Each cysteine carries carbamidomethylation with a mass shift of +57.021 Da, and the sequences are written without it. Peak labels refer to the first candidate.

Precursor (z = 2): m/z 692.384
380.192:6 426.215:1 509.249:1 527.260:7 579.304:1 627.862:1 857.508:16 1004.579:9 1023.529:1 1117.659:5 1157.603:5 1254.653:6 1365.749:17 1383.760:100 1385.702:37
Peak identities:
ion	m/z
y7	857.508
y8	1004.579
y9	1117.659
y10++	627.862
b3	380.192
b4	527.260
b9	1023.529
b4-H2O	509.249
precursor	1383.760
Match: EHLFPTAQVK(+86.04)K (90%)
Formula: C64H102N16O18
Explained intensity: 68%
Bond coverage: 5 of 10
Neutral mass: 1382.753 Da

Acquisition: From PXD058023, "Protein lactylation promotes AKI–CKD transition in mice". The sample analysed here came from Mus musculus. Sample details: material: kidney. Digestion enzyme: trypsin. Instrument of acquisition: timsTOF Pro. Multiply charged fragments may be listed at their singly charged m/z, since the data were charge-deconvoluted.